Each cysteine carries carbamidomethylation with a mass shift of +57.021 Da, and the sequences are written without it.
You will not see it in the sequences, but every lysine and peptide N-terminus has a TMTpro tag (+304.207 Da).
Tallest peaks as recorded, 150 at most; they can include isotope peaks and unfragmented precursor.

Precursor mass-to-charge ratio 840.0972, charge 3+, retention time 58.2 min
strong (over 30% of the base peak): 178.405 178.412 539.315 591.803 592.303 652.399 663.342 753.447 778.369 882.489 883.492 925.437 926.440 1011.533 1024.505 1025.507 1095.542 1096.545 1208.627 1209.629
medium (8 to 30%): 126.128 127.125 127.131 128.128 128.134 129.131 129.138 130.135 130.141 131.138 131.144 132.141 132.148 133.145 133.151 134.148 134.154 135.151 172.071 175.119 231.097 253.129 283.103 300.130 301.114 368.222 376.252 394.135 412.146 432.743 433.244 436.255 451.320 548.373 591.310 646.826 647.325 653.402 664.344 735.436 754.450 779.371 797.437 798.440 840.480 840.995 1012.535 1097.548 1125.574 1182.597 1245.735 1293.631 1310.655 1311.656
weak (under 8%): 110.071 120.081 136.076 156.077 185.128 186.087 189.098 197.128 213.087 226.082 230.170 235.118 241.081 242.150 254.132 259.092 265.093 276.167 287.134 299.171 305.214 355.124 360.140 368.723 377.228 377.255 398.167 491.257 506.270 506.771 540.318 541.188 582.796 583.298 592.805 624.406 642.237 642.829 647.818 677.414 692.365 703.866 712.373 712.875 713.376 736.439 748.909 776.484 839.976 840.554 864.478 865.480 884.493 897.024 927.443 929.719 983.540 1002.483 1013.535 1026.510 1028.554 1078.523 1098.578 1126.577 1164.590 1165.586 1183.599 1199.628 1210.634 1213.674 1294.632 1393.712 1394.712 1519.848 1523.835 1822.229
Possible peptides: {"AYLTEENGQIAVFDATNTTR": 0.99}
PTMs: only the fixed ones
Formula: C103[13C]7H173N27[15N]2O38
Bonds covered: 18 of 19
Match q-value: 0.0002
From protein: 6-phosphofructo-2-kinase/fructose-2,6-bisphosphatase 2 (PFKFB2, O60825)
Protein positions: 115-134
Order not fixed by the main ion series: N17-T18
Fragment annotation: immonium F at 120.081, reporter ion at 126.128, reporter ion at 127.125, reporter ion at 127.131, reporter ion at 128.128, reporter ion at 128.134, reporter ion at 129.131, reporter ion at 129.138, reporter ion at 130.135, reporter ion at 130.141, reporter ion at 131.138, reporter ion at 131.144, reporter ion at 132.141, reporter ion at 132.148, reporter ion at 133.145, reporter ion at 133.151, reporter ion at 134.148, reporter ion at 134.154, reporter ion at 135.151, immonium Y at 136.076, internal NG at 172.071, y1 at 175.119, internal IA at 185.128, internal GQ at 186.087, internal TE-H2O at 213.087, internal TE at 231.097, internal EE-H2O at 241.081, internal QI at 242.150, internal EE at 259.092, y2 at 276.167, internal ENG-H2O at 283.103, internal ATN at 287.134, internal GQI at 299.171, internal NGQ at 300.130, internal ENG at 301.114, tag ion at 305.214, internal TEE at 360.140, b1 at 376.252, b1 isotope at 377.255, y4 at 491.257, b2 at 539.315, b2 isotope at 540.318, y5 at 592.303, a3 at 624.406, b3 at 652.399, b3 isotope at 653.402, y6 at 663.342, y6 isotope at 664.344, b4-H2O at 735.436, b4-H2O isotope at 736.439, b4 at 753.447, b4 isotope at 754.450, y7 at 778.369, y7 isotope at 779.371, b5-H2O at 864.478, b5-H2O isotope at 865.480, b5 at 882.489, b5 isotope at 883.492, b5 2nd isotope at 884.493, y8 at 925.437, y8 isotope at 926.440, y8 2nd isotope at 927.443, a6 at 983.540, b6 at 1011.533, b6 isotope at 1012.535, b6 2nd isotope at 1013.535, y9 at 1024.505, y9 isotope at 1025.507, y9 2nd isotope at 1026.510, y10-NH3 at 1078.523, y10 at 1095.542, y10 isotope at 1096.545, y10 2nd isotope at 1097.548, b7 at 1125.574, b7 isotope at 1126.577, b8-H2O at 1164.590, b8-H2O isotope at 1165.586, b8 at 1182.597, b8 isotope at 1183.599, y11 at 1208.627, y11 isotope at 1209.629, y11 2nd isotope at 1210.634, b9-NH3 at 1293.631, b9-NH3 isotope at 1294.632, b9 at 1310.655, b9 isotope at 1311.656, y13 at 1393.712, y13 isotope at 1394.712

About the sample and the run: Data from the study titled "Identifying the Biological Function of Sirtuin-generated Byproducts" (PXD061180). Sampled organism(s): Homo sapiens. Recorded for this sample: strain: HCT116; material: cell lysate; extract: soluble fraction after 48-58 °C heat gradient; multiplexed treatments: water control, O-acetyl-ADP-ribose, ADP-ribose, nicotinamide, NAD, AMP (1 mM each). Proteins were proteolysed with trypsin. The instrument was Orbitrap Fusion Lumos, and the fragmentation method was HCD.